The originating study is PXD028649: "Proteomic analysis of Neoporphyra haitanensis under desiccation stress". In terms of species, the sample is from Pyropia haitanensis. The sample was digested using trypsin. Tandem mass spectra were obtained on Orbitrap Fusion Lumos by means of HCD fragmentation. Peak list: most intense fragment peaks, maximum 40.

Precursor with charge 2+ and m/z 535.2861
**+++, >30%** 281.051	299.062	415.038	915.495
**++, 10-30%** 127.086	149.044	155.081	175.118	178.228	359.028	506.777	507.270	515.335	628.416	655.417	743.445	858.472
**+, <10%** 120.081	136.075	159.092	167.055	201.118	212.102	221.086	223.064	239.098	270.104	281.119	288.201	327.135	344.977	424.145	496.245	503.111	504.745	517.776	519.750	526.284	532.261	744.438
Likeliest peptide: GPGDDLNLLR
ID confidence: very strong
Runners-up: none
PTMs: none; Formula: C45H76N14O16; Theoretical neutral mass: 1068.5564 Da; Share of listed intensity explained: 41%; Backbone bonds with an ion: 8 of 9; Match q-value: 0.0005; Measured neutral mass: 1068.558 Da
Assignments:
127.086 → a2
155.081 → b2
175.118 → y1
212.102 → b3
288.201 → y2
327.135 → b4
424.145 → b5-H2O
506.777 → y9²⁺
515.335 → y4
526.284 → prec-H2O²⁺
628.416 → y5
743.445 → y6
858.472 → y7
915.495 → y8